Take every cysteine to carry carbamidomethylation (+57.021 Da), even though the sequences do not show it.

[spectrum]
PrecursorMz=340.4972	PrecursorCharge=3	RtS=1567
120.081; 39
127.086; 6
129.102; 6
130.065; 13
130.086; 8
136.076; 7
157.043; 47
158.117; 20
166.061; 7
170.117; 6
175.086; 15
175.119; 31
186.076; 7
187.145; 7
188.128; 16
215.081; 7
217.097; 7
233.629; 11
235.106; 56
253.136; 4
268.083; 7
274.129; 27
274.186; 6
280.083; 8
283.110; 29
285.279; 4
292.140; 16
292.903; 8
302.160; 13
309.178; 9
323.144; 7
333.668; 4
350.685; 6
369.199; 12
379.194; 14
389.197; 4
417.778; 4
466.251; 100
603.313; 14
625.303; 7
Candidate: DFGPHPGHR
Match confidence: 0.99
Modifications: none
Chemical formula: C45H62N16O12
Matched intensity: 51%
Bonds covered: 6 of 8
Taxon: Homo sapiens
Measured neutral mass: 1018.470 Da
Order not fixed by the main ion series: D1-F2, G7-H8
Assigned peaks: [(466.251, "y4"), (235.106, "a2"), (120.081, "imm F"), (175.119, "y1"), (292.140, "internal GPH"), (603.313, "y5"), (379.194, "y7²⁺"), (302.160, "y5²⁺"), (369.199, "y3"), (233.629, "y4²⁺"), (350.685, "y6²⁺")]

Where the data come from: The sample material stems from Homo sapiens. Sample conditions: run type: fraction series; strain: HEK293; material: cells; dose: 250 µg peptide; fraction: 06. Protease used: trypsin. MS2 fragmentation method: HCD.